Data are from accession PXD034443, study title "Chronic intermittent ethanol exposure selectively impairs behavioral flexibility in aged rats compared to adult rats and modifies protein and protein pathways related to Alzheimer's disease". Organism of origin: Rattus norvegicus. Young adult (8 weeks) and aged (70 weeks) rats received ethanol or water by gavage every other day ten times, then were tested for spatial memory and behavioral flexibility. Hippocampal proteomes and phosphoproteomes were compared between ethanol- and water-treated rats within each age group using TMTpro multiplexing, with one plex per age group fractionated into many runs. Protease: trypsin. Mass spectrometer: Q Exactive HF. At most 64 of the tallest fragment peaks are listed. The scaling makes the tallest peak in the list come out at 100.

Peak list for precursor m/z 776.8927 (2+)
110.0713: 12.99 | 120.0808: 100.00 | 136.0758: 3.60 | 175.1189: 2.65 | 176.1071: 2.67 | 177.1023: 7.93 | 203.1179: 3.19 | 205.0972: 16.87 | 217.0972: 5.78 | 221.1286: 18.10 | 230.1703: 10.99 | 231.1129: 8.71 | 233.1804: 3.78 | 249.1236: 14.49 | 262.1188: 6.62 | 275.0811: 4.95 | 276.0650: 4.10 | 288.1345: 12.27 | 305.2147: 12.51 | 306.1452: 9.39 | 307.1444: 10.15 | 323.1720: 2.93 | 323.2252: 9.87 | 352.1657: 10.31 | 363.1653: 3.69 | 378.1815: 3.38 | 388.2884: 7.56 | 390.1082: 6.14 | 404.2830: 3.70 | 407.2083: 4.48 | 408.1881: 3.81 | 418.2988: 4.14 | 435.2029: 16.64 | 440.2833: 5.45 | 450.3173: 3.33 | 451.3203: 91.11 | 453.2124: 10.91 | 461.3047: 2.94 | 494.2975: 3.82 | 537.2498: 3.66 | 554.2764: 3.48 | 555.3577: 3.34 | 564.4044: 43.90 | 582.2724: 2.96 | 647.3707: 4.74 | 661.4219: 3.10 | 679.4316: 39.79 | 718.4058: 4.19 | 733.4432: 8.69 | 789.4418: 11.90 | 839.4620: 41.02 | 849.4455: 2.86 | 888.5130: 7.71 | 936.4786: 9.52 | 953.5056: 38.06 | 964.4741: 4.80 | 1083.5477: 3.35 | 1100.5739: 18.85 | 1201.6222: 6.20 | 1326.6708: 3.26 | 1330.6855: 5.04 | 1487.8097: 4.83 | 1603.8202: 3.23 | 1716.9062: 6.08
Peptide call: FGFTFNC[Carbamidomethyl]DIK[TMTpro]
Chance of being right: 99%
Alternatives: none found
Modifications: carbamidomethylation on C7 and a TMTpro tag on K10
Calculated mass: 1551.7716 Da
Error: -0.5 ppm
Cleavages seen: 8 of 9
Taxon: Rattus norvegicus
Residues whose order the peaks leave open: F1-G2
Peak annotations: 120.0808 imm(F), 177.1023 a2, 205.0972 b2, 221.1286 int. FT-CO, 231.1129 int. FT-H2O, 249.1236 int. FT, 262.1188 int. FN, 275.0811 int. NC[Carbamidomethyl], 276.0650 int. C[Carbamidomethyl]D, 288.1345 int. GFT-H2O, 305.2147 intact tag, 306.1452 int. GFT, 352.1657 b3, 363.1653 int. TFN, 390.1082 int. NC[Carbamidomethyl]D, 435.2029 b4-H2O, 451.3203 y1, 453.2124 b4, 564.4044 y2, 582.2724 b5-H2O, 661.4219 y3-H2O, 679.4316 y3, 839.4620 y4, 936.4786 y5-NH3, 953.5056 y5, 1083.5477 y6-NH3, 1100.5739 y6, 1201.6222 y7, 1330.6855 y8-H2O